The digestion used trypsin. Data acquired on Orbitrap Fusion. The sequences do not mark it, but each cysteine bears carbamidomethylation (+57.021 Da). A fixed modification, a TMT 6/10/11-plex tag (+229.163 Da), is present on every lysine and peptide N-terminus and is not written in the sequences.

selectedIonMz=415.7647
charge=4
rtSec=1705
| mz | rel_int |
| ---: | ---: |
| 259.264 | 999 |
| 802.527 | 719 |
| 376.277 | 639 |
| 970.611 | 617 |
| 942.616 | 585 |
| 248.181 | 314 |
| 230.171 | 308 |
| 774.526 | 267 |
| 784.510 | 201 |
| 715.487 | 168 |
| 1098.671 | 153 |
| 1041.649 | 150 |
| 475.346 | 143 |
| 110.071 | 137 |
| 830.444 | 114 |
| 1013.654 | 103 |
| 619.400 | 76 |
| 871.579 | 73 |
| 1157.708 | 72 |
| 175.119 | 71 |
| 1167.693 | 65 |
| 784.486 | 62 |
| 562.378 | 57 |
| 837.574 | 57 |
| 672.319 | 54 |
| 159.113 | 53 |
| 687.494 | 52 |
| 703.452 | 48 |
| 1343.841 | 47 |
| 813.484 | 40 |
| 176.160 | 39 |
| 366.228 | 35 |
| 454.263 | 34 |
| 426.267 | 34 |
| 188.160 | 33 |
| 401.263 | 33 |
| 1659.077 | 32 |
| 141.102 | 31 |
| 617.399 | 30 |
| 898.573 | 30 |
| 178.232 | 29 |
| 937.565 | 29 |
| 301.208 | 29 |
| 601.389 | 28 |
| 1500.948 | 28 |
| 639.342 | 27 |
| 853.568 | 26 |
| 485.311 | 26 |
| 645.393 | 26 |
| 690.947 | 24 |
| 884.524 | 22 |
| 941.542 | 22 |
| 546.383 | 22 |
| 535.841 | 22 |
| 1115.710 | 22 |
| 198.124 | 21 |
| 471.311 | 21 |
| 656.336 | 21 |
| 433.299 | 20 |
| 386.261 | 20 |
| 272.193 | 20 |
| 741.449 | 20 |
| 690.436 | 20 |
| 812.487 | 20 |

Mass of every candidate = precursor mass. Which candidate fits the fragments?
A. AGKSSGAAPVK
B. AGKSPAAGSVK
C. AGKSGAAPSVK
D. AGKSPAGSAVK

B, AGKSPAAGSVK.

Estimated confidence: 99%
Ions assigned:
376.277: y1
475.346: y2
562.378: y3
619.400: y4
690.436: y5
301.208: b1
715.487: b3
802.527: b4
970.611: b6
1041.649: b7
1098.671: b8
601.389: y4-H2O
784.510: b4-H2O
1167.693: b9-H2O
687.494: a3
774.526: a4
942.616: a6
1013.654: a7
230.171: whole tag